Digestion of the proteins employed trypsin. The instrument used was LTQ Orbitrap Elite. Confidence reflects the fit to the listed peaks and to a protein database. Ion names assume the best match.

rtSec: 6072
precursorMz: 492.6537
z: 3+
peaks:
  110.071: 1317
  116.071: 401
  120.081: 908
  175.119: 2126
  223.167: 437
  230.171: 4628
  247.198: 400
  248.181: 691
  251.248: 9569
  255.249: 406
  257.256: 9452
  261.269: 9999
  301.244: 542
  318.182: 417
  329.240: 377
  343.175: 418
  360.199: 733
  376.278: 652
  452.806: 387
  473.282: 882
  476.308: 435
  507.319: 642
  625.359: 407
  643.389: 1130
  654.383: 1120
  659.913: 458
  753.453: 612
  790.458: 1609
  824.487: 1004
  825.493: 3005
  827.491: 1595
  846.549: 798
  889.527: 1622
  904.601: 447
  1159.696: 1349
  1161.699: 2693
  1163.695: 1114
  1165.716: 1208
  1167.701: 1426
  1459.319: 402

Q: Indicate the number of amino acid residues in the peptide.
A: It has 9 residues.

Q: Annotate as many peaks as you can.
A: [(175.119, "y1"), (360.199, "y3"), (473.282, "y4"), (643.389, "y6"), (790.458, "y7"), (889.527, "y8"), (904.601, "b4"), (452.806, "b4^2"), (343.175, "y3-NH3"), (120.081, "imm(F)"), (230.171, "whole tag")]

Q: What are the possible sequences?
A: (tmt)-K(tmt)VFAVIGQR (confident, 99%)